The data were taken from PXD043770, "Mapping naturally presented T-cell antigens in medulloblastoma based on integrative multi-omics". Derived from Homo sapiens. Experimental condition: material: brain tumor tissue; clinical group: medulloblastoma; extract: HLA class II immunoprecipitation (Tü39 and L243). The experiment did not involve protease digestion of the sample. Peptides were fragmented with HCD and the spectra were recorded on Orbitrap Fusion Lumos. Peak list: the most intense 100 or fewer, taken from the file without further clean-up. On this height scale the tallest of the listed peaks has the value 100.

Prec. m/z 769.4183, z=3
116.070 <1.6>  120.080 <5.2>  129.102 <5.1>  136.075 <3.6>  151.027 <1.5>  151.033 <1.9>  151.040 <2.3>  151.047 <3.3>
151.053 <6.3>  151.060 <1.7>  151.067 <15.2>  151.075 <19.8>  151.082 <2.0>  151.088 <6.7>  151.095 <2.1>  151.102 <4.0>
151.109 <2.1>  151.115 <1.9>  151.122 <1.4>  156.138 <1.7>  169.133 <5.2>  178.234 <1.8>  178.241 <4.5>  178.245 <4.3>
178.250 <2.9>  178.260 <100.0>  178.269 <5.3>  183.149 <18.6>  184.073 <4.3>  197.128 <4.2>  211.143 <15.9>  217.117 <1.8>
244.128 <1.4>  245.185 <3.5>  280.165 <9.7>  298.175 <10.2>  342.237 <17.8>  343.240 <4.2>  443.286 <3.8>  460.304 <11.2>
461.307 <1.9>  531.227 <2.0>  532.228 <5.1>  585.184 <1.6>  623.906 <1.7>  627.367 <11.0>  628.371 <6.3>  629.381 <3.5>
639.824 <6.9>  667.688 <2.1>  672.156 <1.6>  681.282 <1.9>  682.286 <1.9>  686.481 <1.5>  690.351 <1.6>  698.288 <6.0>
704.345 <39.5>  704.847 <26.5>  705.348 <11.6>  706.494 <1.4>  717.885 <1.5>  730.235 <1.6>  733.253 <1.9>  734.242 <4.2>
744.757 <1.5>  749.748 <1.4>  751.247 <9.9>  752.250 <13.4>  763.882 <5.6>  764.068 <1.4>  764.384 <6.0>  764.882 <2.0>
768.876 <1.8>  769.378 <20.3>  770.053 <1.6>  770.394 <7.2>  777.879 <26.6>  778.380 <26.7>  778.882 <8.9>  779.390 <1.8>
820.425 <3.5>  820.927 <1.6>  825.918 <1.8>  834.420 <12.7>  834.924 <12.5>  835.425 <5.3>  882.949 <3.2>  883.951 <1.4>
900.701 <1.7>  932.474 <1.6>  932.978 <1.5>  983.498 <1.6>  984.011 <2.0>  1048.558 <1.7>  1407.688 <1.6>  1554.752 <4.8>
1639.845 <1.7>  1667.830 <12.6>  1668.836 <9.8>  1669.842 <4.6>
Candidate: LAHGERAELATEEFLPVTPIL
Conf.: high
Calculated mass: 2305.2318 Da
Precursor error: +0.6 ppm
Matched intensity: 40%
Cleavages seen: 9 of 20
Protein match: 26S proteasome non-ATPase regulatory subunit 2 (PSMD2, Q13200)
Protein's organism: Homo sapiens
Peak annotations:
ion	m/z
imm(F)	120.080
y2	245.185
internal PVT-H2O	280.165
internal PVT	298.175
y3	342.237
y3 iso1	343.240
y4	443.286
b12^2	639.824
b13^2	704.345
b13^2 iso1	704.847
b13^2 iso2	705.348
b14^2	777.879
b14^2 iso1	778.380
b14^2 iso2	778.882
b14^2 iso3	779.390
b15-NH3^2	825.918
b15^2	834.420
b15^2 iso1	834.924
b15^2 iso2	835.425
b16^2	882.949
b17^2	932.474
b17^2 iso1	932.978
b10	1048.558
b13	1407.688
b14	1554.752
a15	1639.845
b15	1667.830
b15 iso1	1668.836
b15 iso2	1669.842